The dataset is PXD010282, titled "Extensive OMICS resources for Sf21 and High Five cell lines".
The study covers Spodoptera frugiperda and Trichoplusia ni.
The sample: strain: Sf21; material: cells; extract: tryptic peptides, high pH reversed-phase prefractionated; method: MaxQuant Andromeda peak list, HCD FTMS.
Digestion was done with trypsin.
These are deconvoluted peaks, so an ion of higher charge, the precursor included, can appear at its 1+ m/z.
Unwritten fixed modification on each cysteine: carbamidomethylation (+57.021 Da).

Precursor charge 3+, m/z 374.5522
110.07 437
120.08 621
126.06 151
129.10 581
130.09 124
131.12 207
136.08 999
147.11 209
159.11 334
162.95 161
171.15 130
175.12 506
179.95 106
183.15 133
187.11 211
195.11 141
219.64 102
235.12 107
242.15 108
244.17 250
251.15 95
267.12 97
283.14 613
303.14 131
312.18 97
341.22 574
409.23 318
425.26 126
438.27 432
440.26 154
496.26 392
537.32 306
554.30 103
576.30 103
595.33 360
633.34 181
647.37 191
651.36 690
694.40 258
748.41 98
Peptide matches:
1) LQSVVVSPHR (0.99)
Mods: none | Molecular formula: C49H84N16O14 | Monoisotopic mass: 1120.6353 Da | Error: -0.5 ppm | Explained intensity: 23% | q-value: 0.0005 | Neutral mass: 1120.635 Da
Fragment annotation:
110.07 → H immonium
175.12 → y1
242.15 → b2
312.18 → y2
409.23 → y3
496.26 → y4
595.33 → y5
694.40 → y6